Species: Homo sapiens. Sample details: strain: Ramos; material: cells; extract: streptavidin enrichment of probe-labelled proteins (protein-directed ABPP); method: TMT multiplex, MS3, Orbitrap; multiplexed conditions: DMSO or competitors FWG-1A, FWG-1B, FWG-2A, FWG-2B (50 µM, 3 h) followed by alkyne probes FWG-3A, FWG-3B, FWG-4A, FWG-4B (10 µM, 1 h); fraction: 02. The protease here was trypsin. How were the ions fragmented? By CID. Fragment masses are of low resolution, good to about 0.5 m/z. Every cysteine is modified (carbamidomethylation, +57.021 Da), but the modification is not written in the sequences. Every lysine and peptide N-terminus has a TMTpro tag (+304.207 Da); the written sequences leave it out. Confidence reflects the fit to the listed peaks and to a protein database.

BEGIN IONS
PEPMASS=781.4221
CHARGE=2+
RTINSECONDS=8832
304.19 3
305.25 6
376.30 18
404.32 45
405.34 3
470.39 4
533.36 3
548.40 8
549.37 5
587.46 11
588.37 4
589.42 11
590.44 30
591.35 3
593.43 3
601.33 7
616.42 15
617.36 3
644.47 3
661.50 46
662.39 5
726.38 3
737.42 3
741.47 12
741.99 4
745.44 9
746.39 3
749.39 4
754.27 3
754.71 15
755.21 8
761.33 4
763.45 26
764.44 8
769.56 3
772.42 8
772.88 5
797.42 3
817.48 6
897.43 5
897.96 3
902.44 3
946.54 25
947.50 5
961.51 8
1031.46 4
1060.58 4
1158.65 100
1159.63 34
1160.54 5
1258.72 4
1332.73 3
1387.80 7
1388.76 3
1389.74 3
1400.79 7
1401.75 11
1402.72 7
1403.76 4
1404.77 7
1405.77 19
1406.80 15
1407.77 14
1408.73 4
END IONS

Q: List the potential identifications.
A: VPDESEVVVER
Assignment confidence: near certain
Other contenders: n/a

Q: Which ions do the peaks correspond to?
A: {"y2": 304.19, "y5": 601.33, "y7": 817.48, "y8": 946.54, "y10": 1158.65, "b1": 404.32, "b3": 616.42, "b4": 745.44, "b6": 961.51, "b7": 1060.58, "b9": 1258.72, "b10": 1387.80, "a1": 376.30, "precursor-H2O++": 772.42, "b1 isotope": 405.34, "b3 isotope": 617.36, "b4 isotope": 746.39, "y8 isotope": 947.50, "b10 isotope": 1388.76}

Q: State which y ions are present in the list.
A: y2, y5, y7, y8 and y10.

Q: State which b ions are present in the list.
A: b1, b3, b4, b6, b7, b9 and b10.